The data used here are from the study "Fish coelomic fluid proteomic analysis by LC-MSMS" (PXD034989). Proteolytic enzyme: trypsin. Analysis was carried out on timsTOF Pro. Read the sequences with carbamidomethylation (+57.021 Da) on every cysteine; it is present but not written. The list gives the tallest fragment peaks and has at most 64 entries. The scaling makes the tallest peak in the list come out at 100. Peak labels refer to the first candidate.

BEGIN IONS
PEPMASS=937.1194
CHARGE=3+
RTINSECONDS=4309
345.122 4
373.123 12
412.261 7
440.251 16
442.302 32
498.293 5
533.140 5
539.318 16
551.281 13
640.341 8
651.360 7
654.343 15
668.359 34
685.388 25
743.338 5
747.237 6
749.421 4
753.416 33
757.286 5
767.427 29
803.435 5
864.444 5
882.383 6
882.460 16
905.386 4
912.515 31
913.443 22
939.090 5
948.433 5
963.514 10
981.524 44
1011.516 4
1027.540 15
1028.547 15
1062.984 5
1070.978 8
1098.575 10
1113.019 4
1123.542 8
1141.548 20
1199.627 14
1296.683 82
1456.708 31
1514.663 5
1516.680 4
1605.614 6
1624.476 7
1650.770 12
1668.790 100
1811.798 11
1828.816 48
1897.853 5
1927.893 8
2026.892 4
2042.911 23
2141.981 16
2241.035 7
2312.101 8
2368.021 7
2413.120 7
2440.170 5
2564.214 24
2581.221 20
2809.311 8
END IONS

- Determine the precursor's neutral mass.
  (m/z − 1.00728) × 3 = 2808.336 Da.

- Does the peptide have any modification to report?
  No, nothing to report.

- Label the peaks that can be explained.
  440.25	int PATAV
442.30	y4
539.32	int PATAVV
551.28	b6-H2O
668.36	b7
685.39	y6
749.42	b8-H2O
767.43	b8
864.44	b9-H2O
882.46	b9
912.52	y8
963.51	b10-H2O
981.52	b10
1027.54	y9
1028.55	y9 iso1
1062.98	y19-NH3(2+)
1098.58	y10
1123.54	b11-H2O
1141.55	b11
1199.63	y11
1296.68	y12
1456.71	y13
1650.77	y15-H2O
1668.79	y15
1811.80	y16-NH3
1828.82	y16
1927.89	y17
2042.91	y18
2141.98	y19
2241.04	y20
2312.10	y21
2368.02	b22
2413.12	y22
2581.22	y24

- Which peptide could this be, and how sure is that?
  EVPATAVVDVCPDCPTADNLNEPVVK
How sure: 0.99
Runners-up: none close

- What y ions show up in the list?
  y4, y6, y8, y9, y10, y11, y12, y13, y15, y16, y17, y18, y19, y20, y21, y22 and y24.

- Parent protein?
  Fetuin-B-like (si:ch211-284e20.8, A0A8C9YA44, Sander lucioperca), residues 130 to 155.